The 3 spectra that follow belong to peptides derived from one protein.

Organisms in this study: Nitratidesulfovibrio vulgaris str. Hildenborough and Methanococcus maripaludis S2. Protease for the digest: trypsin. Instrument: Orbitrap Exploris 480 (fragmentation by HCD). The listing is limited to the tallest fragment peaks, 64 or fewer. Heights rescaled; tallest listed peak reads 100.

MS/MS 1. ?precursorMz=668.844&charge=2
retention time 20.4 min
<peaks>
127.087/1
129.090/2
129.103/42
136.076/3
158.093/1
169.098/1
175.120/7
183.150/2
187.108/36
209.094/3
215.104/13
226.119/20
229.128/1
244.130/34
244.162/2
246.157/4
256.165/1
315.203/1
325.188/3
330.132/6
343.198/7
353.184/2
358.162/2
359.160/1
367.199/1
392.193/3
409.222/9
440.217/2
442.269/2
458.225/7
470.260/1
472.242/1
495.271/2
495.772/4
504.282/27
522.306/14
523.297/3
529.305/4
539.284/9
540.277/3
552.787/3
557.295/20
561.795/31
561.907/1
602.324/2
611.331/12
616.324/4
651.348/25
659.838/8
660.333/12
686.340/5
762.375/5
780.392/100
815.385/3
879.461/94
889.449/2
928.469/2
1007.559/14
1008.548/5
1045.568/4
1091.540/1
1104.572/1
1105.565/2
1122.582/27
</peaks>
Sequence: DVDKVEEIYAR - almost certain, 99%
Interpreted peaks:
  175.12 y1
  246.16 y2
  409.22 y3
  522.31 y4
  651.35 y5
  780.39 y6
  879.46 y7
  1007.56 y8
  504.28 y8 2+
  1122.58 y9
  561.80 y9 2+
  611.33 y10 2+
  215.10 b2
  330.13 b3
  458.23 b4
  557.30 b5
  686.34 b6
  815.39 b7
  928.47 b8
  1091.54 b9
  158.09 y1-NH3
  229.13 y2-NH3
  392.19 y3-NH3
  762.38 y6-H2O
  495.27 y8-H2O 2+
  495.77 y8-NH3 2+
  1104.57 y9-H2O
  1105.57 y9-NH3
  552.79 y9-H2O 2+
  602.32 y10-H2O 2+
  440.22 b4-H2O
  539.28 b5-H2O
  187.11 a2
  659.84 precursor-H2O 2+
  660.33 precursor-NH3 2+
  244.13 internal DK
  343.20 internal VDK
  358.16 internal VEE
  442.27 internal VDKV
  472.24 internal DKVE
  136.08 imm(Y)

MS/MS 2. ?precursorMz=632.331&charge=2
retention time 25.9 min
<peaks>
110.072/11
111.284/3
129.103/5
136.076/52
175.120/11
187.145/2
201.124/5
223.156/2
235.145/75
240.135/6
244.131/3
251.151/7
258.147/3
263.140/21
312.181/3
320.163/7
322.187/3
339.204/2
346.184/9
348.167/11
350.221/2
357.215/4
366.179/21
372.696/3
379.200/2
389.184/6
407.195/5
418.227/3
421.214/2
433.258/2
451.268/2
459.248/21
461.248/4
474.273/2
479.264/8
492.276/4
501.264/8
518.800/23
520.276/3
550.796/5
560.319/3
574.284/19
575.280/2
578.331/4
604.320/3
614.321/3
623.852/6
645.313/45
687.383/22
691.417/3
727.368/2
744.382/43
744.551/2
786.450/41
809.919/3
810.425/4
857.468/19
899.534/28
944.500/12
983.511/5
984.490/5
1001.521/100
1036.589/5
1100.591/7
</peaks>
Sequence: YVGSLVADFHR - almost certain, 99%
Interpreted peaks:
  175.12 y1
  312.18 y2
  459.25 y3
  645.31 y5
  744.38 y6
  372.70 y6 2+
  857.47 y7
  944.50 y8
  1001.52 y9
  501.26 y9 2+
  1100.59 y10
  550.80 y10 2+
  263.14 b2
  320.16 b3
  407.20 b4
  520.28 b5
  983.51 y9-H2O
  984.49 y9-NH3
  389.18 b4-H2O
  235.15 a2
  379.20 a4
  201.12 internal SL
  240.14 internal GSL-H2O
  244.13 internal VGS
  258.15 internal GSL
  357.22 internal VGSL
  110.07 imm(H)
  136.08 imm(Y)
Further peaks fit a co-eluting peptide: EVHLVILDNGR/2 at m/z 632.86, with y3 346.18, b3 366.18, b4 479.26, b5 578.33, y6 687.38, b6 691.42, y7 786.45, y8 899.53, y9 1036.59

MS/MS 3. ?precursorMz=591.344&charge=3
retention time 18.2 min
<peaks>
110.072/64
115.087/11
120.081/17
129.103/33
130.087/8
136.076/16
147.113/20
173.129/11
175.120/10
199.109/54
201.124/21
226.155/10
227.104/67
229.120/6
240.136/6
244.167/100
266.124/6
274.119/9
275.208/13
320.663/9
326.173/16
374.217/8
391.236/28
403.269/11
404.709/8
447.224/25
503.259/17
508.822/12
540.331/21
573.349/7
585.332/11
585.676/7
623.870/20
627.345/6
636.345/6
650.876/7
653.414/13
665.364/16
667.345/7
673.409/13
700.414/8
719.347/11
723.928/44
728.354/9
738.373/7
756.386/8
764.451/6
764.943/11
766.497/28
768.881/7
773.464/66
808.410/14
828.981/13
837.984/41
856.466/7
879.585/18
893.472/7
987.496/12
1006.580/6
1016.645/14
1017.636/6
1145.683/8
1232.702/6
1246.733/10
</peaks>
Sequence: PEVTVTEHLLLHQKK - almost certain, 99%
Interpreted peaks:
  147.11 y1
  275.21 y2
  403.27 y3
  540.33 y4
  653.41 y5
  766.50 y6
  879.59 y7
  1016.65 y8
  508.82 y8 2+
  1145.68 y9
  573.35 y9 2+
  1246.73 y10
  623.87 y10 2+
  673.41 y11 2+
  723.93 y12 2+
  773.46 y13 2+
  837.98 y14 2+
  227.10 b2
  326.17 b3
  627.35 b6
  756.39 b7
  447.22 b8 2+
  1232.70 b11
  129.10 y1-H2O
  130.09 y1-NH3
  764.45 y13-H2O 2+
  764.94 y13-NH3 2+
  828.98 y14-H2O 2+
  738.37 b7-H2O
  199.11 a2
  173.13 internal VT-CO
  201.12 internal VT
  229.12 internal EV
  266.12 internal HQ
  110.07 imm(H)
Further peaks fit a co-eluting peptide: TALDRDALMHTETVPAHEAAGR/4 at m/z 591.30, with y1 175.12, y4 374.22, y5 503.26, y8 808.41, b9 987.50

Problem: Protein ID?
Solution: Fructose-1,6-bisphosphatase class 1 (fbp, Q72AZ9, Nitratidesulfovibrio vulgaris).

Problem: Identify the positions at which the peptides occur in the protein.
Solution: PEVTVTEHLLLHQKK (2-16), YVGSLVADFHR (242-252), DVDKVEEIYAR (324-334).

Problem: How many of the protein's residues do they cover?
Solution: 11%, that is 37 of 337 residues.